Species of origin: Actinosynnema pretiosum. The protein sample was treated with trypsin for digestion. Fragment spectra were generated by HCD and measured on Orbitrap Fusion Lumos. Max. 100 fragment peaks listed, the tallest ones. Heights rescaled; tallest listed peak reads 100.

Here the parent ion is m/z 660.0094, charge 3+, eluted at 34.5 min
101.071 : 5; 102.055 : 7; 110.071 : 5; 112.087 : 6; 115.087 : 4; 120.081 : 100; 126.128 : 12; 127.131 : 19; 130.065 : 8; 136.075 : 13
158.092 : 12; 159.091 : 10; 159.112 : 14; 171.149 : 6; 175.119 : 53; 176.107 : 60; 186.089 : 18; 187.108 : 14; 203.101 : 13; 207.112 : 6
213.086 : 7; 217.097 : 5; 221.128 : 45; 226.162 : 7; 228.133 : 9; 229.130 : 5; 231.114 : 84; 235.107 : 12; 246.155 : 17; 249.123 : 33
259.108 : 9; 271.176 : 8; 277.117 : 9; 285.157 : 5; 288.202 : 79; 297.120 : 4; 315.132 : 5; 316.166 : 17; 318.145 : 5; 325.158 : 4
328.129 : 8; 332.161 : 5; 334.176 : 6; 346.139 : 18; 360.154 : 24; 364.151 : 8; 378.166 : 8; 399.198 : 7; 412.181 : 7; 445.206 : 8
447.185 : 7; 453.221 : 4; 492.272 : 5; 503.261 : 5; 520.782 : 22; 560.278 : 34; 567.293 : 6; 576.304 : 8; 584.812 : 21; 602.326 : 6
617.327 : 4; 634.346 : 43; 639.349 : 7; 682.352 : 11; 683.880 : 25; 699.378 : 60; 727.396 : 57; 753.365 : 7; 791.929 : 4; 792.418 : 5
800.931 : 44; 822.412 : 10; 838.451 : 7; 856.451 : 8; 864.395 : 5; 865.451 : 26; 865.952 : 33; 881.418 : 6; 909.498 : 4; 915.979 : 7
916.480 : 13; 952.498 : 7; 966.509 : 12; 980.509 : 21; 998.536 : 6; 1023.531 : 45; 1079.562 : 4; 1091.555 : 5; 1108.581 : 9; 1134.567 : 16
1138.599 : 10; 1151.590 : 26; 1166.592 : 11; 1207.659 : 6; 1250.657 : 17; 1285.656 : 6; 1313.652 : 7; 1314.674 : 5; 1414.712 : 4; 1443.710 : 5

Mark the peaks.
| m/z | ion |
|---|---|
| 101.071 | Imm-Q |
| 102.055 | Imm-E |
| 112.087 | Imm-R-17 |
| 120.081 | Imm-F |
| 158.092 | y1-17 |
| 159.112 | int SV-28 |
| 175.119 | y1 |
| 187.108 | int SV |
| 207.112 | int FS-28 |
| 217.097 | int FS-18 |
| 221.128 | a2 |
| 228.133 | int VQ |
| 231.114 | b2-18 |
| 235.107 | int FS |
| 249.123 | b2 |
| 259.108 | int EF-18 |
| 271.176 | y2-17 |
| 277.117 | int EF |
| 285.157 | int VQG |
| 288.202 | y2 |
| 315.132 | int GAGE |
| 316.166 | int FSV-18 |
| 334.176 | int FSV |
| 346.139 | int EFS-18 |
| 360.154 | b3-18 |
| 364.151 | int EFS |
| 378.166 | b3 |
| 412.181 | int PGAGE |
| 492.272 | y10^2 |
| 520.782 | y11^2 |
| 576.304 | y12-17^2 |
| 584.812 | y12^2 |
| 602.326 | y6 |
| 634.346 | y13^2 |
| 682.352 | y7-17 |
| 683.880 | y14^2 |
| 699.378 | y7 |
| 727.396 | y15^2 |
| 791.929 | y16-18^2 |
| 792.418 | y16-17^2 |
| 800.931 | y16^2 |
| 838.451 | y8-17 |
| 856.451 | y17-18^2 |
| 865.451 | y17^2 |
| 865.952 | y17^2+i |
| 915.979 | y18^2 |
| 916.480 | y18^2+i |
| 966.509 | y10-17 |
| 1023.531 | y11-17 |
| 1151.590 | y12-17 |
| 1250.657 | y13-17 |

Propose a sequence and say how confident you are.
FTEFSVVQGGARPGAGELR (99%)

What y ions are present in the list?
y1, y2, y6, y7, y10, y11, y12, y13, y14, y15, y16, y17 and y18.

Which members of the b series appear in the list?
b2 and b3.

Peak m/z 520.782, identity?
m/z 520.782, ion y11^2, the last 11 residues (GGARPGAGELR), charge 2+.